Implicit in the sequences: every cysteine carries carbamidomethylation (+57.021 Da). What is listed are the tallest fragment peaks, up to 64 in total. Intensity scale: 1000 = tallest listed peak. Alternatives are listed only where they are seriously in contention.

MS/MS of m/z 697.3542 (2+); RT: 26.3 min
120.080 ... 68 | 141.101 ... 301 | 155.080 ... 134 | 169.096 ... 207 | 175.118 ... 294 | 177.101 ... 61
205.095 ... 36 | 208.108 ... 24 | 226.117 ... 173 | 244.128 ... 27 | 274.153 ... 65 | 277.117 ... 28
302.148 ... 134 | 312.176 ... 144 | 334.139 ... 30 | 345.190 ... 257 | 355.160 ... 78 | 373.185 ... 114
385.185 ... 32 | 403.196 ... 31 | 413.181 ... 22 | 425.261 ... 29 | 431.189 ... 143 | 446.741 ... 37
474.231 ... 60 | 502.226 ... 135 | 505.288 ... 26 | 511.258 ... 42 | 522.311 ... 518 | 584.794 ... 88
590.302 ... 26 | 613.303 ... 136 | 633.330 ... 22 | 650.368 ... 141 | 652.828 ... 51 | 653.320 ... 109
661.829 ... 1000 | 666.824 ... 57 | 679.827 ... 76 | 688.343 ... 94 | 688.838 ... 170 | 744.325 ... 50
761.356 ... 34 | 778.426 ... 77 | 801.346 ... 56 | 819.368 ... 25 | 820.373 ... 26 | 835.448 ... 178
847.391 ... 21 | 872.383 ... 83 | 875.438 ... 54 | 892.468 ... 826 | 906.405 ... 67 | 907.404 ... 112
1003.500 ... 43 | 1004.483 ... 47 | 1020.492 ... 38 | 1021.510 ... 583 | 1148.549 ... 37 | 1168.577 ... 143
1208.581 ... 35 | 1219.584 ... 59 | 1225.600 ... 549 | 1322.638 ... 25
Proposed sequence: APGFEGGQQPLHR
Confidence: secure
Close rivals: nothing close
Elemental formula: C61H92N20O18 | Calculated mass: 1392.6898 Da | Explained intensity: 90% | Bond coverage: 12 of 12 | Measured neutral mass: 1392.694 Da | Termini: one end was not made by the enzyme | Order not fixed by the main ion series: none
Explained peaks:
  661.829 y12++
  892.468 y8
  1021.510 y9
  1225.600 y11
  522.311 y4
  141.101 a2
  175.118 y1
  345.190 a4
  169.096 b2
  835.448 y7
  226.117 b3
  688.838 p-NH3++
  312.176 y2
  431.189 int(PGFE)
  1168.577 y10
  650.368 y5
  613.303 y11++
  502.226 b5
  155.080 int(PG)
  302.148 int(PGF)
  373.185 b4
  653.320 y12-NH3++
  688.343 p-H2O++
  584.794 y10++
  872.383 b9
  778.426 y6
  120.080 immonium F
  177.101 int(GF-CO)
  474.231 a5
  1219.584 b12
  875.438 y8-NH3
  652.828 y12-H2O++
  744.325 b8
  1004.483 y9-NH3
  1003.500 y9-H2O
  511.258 y9++
  446.741 y8++
  205.095 int(GF)
  1208.581 y11-NH3
  334.139 int(GFE)
  425.261 y3
  277.117 int(FE)
  505.288 y4-NH3
  208.108 b3-H2O

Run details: Protease used: trypsin. Mass spectrometer Orbitrap Exploris 480, fragmentation HCD.